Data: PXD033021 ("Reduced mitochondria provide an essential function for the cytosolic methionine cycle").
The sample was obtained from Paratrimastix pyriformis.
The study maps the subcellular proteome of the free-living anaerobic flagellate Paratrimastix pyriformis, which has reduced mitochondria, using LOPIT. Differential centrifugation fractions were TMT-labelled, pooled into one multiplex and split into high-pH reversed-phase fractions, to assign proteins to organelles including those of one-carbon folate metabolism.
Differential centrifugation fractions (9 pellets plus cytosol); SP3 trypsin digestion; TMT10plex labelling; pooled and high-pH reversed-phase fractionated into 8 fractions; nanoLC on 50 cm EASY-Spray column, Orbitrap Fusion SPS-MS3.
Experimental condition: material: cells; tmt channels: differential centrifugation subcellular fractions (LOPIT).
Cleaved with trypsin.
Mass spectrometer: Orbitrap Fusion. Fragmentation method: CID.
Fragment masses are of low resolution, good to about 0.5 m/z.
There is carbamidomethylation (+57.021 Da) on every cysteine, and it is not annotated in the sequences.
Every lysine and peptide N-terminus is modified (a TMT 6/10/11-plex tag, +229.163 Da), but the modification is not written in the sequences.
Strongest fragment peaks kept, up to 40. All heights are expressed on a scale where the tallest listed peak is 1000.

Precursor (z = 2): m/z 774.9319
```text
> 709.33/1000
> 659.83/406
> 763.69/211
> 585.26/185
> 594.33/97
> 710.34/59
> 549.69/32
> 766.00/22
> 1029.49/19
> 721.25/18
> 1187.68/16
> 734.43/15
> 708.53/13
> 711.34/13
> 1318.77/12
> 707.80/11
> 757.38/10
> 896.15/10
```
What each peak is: 1187.68 -> b9+; 1318.77 -> b10+; 766.00 -> precursor-H2O++
Putative IDs:
* LFAPEELSAMVL, 90%
Modified residues: only the fixed ones
Molecular formula: C69[13C]4H118N13[15N]O20S
Theoretical neutral mass: 1547.8472 Da
Cleavages seen: 2 of 11
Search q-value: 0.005
Protein: Luminal-binding protein 4 (PAPYR_3039, A0ABQ8UTB7)
Location: 244-255
Taxon: Paratrimastix pyriformis
Neutral mass: 1547.849 Da